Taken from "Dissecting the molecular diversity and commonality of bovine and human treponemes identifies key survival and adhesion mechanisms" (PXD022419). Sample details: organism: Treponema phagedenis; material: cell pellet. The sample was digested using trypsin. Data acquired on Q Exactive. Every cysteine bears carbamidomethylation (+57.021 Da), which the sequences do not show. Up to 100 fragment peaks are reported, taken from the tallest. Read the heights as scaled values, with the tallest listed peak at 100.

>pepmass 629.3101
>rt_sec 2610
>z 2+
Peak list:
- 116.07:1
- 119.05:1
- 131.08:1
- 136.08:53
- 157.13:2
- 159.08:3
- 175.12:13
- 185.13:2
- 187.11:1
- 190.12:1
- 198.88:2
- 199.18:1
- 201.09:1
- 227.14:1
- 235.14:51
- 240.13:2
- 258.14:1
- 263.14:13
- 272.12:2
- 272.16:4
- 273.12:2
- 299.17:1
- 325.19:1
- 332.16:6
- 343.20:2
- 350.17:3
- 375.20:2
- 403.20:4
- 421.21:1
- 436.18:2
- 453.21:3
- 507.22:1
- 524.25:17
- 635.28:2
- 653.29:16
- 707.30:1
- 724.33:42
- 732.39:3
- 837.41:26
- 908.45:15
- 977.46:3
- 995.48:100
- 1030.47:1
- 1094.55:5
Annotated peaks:
  175.12 y1 +R
  453.21 y3 +YD
  524.25 y4 +A
  653.29 y5 +E
  724.33 y6 +A
  837.41 y7 +L
  908.45 y8 +A
  995.48 y9 +S
  1094.55 y10 +V
  263.14 b2 +YV
  350.17 b3 +S
  421.21 b4 +A
  273.12 y2-NH3
  436.18 y3-NH3
  507.22 y4-NH3
  635.28 y5-H2O
  707.30 y6-NH3
  977.46 y9-H2O
  332.16 b3-H2O
  403.20 b4-H2O
  235.14 a2
  131.08 int(SA-CO)
  157.13 int(AL-CO)
  159.08 int(SA)
  185.13 int(AL)
  187.11 int(VS)
  201.09 int(AE)
  240.13 int(VSA-H2O)
  258.14 int(VSA)
  272.12 int(AEA)
  272.16 int(SAL)
  343.20 int(SALA)
  136.08 imm. Y
Ranking:
- YVSALAEAYDR, probability 0.99
Modified residues: none | Elemental formula: C56H84N14O19 | Calculated mass: 1256.6037 Da | Cleavages seen: 9 of 10 | Measured neutral mass: 1256.606 Da